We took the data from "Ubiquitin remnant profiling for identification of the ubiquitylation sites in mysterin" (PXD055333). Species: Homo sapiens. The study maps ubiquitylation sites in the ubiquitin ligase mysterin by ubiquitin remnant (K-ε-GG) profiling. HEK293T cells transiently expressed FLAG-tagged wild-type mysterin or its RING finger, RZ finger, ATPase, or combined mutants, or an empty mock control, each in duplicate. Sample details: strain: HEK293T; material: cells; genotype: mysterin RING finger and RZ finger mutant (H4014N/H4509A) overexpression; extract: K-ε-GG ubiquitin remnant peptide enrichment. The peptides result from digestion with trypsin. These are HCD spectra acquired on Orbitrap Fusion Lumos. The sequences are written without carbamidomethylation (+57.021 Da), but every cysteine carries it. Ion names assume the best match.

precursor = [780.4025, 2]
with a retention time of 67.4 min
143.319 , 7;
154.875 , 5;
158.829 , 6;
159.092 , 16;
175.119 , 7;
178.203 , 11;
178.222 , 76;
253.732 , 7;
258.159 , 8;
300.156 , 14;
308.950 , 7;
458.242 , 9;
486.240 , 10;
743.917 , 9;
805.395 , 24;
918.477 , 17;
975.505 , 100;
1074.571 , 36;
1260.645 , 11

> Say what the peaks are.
{"175.119": "y1 +R", "805.395": "y5", "918.477": "y6 +L", "975.505": "y7 +G", "1074.571": "y8 +V", "1260.645": "y9 +W", "300.156": "b3 +LGE", "486.240": "b4 +W", "458.242": "a4", "159.092": "imm W"}

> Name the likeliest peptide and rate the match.
- LGEWVGLCK[GG]IDR - 99%

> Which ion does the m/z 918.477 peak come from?
The peak at m/z 918.477 is assigned to y6, which represents the last 6 residues (LCKIDR), charge 1+.

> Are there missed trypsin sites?
There are none.